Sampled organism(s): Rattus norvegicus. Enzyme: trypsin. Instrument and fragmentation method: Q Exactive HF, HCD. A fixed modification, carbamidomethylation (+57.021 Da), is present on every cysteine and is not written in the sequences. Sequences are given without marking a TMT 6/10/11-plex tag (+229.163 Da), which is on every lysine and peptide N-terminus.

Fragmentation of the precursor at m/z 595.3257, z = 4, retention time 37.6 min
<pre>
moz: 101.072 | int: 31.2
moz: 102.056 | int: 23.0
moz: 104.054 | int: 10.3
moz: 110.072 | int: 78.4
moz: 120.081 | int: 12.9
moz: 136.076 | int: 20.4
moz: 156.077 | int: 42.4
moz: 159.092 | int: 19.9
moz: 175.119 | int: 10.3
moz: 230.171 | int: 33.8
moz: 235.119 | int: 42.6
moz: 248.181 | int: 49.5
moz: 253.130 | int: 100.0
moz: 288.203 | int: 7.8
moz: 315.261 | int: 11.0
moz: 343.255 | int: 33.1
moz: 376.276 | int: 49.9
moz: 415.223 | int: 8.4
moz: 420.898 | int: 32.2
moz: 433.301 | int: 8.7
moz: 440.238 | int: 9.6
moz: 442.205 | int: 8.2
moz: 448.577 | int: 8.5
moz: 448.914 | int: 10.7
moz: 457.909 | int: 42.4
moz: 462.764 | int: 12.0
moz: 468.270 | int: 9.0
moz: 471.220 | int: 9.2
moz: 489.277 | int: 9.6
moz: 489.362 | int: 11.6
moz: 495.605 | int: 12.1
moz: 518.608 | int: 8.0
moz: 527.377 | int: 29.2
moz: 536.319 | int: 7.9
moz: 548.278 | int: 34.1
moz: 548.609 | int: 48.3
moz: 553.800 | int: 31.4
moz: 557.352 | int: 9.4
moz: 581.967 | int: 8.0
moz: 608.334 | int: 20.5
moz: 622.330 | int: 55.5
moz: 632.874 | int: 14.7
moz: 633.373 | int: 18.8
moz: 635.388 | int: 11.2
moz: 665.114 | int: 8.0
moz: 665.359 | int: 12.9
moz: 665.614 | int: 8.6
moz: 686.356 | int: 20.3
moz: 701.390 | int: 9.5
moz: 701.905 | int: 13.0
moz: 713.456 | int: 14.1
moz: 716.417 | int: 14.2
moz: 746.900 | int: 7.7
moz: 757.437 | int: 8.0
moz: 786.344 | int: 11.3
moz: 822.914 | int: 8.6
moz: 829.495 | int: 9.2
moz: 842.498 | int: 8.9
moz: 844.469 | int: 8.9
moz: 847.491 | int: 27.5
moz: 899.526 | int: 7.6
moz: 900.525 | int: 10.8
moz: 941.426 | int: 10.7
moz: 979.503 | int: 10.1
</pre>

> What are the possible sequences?
KTCEEHQLCVVAVLPH (confident)

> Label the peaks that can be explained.
156.08 y(1), 253.13 y(2), 536.32 y(5), 635.39 y(6), 489.28 b(4)^2+, 553.80 b(5)^2+, 622.33 b(6)^2+, 415.22 b(6)^3+, 686.36 b(7)^2+, 457.91 b(7)^3+, 495.61 b(8)^3+, 822.91 b(9)^2+, 581.97 b(10)^3+, 235.12 y(2)-18, 101.07 imm. Q, 102.06 imm. E, 110.07 imm. H, 230.17 whole tag